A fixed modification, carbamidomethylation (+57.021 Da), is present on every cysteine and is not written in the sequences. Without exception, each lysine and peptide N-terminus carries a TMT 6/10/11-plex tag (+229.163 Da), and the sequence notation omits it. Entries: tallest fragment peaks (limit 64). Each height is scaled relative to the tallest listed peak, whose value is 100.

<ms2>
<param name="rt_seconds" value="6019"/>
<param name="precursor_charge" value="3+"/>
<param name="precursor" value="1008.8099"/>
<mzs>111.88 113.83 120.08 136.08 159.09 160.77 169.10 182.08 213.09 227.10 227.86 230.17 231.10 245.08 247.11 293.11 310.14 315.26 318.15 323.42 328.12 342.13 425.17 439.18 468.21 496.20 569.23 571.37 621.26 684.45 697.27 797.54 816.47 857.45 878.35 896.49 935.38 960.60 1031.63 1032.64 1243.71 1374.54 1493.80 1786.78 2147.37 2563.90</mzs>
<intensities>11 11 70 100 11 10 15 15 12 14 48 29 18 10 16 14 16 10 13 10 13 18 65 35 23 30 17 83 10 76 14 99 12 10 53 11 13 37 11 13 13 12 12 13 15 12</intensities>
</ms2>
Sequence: ILDILYATEDGFAPPDDAPPEDEEY - fairly high, 90%
PTMs: only the fixed ones
Chemical formula: C134[13C]4H199N26[15N]O49
Calculated monoisotopic mass: 3023.4014 Da
Mass error: +2.1 ppm
Share of listed intensity explained: 75%
Cleavages seen: 7 of 24
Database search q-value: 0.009
Peak assignments:
| m/z | ion |
|---|---|
| 120.08 | imm. F |
| 136.08 | imm. Y |
| 169.10 | internal AP |
| 182.08 | y1 |
| 213.09 | internal PD |
| 227.10 | internal PE |
| 230.17 | cleaved tag |
| 231.10 | internal TE |
| 245.08 | internal ED |
| 293.11 | y2-18 |
| 310.14 | internal PPD |
| 315.26 | a1 |
| 328.12 | internal PDD |
| 342.13 | internal PED |
| 425.17 | internal PPDD |
| 439.18 | internal PPED |
| 496.20 | internal PPDDA |
| 571.37 | b3 |
| 684.45 | b4 |
| 697.27 | internal PPEDEE |
| 797.54 | b5 |
| 878.35 | y7 |
| 960.60 | b6 |
| 1031.63 | b7 |
| 1032.64 | b7+i |
| 1243.71 | b9-18 |

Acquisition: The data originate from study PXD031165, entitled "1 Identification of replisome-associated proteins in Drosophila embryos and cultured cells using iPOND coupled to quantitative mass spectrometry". The specimen is from Drosophila melanogaster. Enzyme: trypsin. Peptide fragmentation: HCD.